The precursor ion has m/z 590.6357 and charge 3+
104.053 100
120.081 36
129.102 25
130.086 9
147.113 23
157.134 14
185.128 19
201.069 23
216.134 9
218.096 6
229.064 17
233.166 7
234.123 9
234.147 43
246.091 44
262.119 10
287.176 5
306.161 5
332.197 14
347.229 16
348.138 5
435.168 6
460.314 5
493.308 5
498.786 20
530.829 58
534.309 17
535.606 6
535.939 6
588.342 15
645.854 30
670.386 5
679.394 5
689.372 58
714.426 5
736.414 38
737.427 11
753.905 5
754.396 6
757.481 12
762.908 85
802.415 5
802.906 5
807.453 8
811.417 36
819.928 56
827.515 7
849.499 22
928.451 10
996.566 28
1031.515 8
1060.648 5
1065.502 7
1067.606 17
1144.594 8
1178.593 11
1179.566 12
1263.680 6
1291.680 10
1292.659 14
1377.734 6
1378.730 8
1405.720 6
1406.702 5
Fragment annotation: {"y1": 147.113, "y2": 234.147, "y3": 347.229, "y4": 460.314, "y7": 757.481, "y9": 1060.648, "y9 2+": 530.829, "y10 2+": 588.342, "y11 2+": 645.854, "y12": 1377.734, "y12 2+": 689.372, "y13 2+": 762.908, "y14 2+": 819.928, "b2": 246.091, "y1-H2O": 129.102, "y1-NH3": 130.086, "y2-H2O": 216.134, "y13-H2O 2+": 753.905, "y13-NH3 2+": 754.396, "y14-NH3 2+": 811.417, "b2-NH3": 229.064, "a2": 218.096, "internal-NF-CO": 234.123, "internal-NF": 262.119, "Imm-M": 104.053, "Imm-F": 120.081, "y12 isotope": 1378.730}
Peptide call: MNFSDDFRPSLLLSK
Reliability: 99%
Precursor mass error: +2.0 ppm
Share of listed intensity explained: 65%
Backbone bonds with an ion: 11 of 14
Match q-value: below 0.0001
Order not shown by the fragments: F7-R8, P9-L11
Likely interfering peptide: IAFLGWAFKK (2+), giving b2 185.128, b3 332.197, y5 679.394, y6 736.414, y7 849.499, y8 996.566, y9 1067.606

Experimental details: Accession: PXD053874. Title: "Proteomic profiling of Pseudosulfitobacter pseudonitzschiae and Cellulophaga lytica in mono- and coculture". The study's record names Cellulophaga lytica and Pseudosulfitobacter pseudonitzschiae. Sample details: material: cells from agar colonies; medium: RMAR agar (1.2% agar). The protein sample was treated with trypsin for digestion. Spectra were acquired by HCD fragmentation; the instrument was Orbitrap Exploris 480.